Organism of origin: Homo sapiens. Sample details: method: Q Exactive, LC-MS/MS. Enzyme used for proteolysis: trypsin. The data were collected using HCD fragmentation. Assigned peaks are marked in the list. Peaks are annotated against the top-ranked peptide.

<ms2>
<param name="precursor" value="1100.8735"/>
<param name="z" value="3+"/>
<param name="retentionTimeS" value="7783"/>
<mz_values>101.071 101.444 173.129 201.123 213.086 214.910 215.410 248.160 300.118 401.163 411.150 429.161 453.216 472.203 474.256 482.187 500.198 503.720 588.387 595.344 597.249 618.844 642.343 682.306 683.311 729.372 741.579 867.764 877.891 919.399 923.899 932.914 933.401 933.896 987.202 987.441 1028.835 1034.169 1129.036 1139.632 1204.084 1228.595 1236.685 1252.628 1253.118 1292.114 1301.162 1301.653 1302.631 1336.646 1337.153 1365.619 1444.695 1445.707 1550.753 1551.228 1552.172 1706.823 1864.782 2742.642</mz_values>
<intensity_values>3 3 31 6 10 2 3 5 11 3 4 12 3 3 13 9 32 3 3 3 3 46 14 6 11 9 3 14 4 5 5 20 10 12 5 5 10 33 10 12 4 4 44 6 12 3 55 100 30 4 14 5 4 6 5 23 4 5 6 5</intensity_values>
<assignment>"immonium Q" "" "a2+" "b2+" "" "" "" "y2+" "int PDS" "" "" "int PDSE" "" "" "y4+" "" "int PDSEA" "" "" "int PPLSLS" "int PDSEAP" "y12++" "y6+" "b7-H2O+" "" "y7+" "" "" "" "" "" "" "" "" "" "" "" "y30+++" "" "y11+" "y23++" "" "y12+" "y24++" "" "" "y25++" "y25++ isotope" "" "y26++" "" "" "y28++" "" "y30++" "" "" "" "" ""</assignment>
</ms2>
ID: TVPDSEAPPGWDRADSGPTQPPLSLSPAPETK
Confidence: probable, 90%
PTMs: none; Elemental formula: C144H222N38O51; Error: +1.2 ppm; Bonds covered: 12 of 31; Protein match: Protein transport protein Sec16A (SEC16A, O15027); Residues: 2058-2089; Neutral mass: 3299.599 Da; Stretches of unproven order: T1-V2, P3-D4, S5-E6, G10-Q20, P22-L25, P27-A28, P29-E30, T31-K32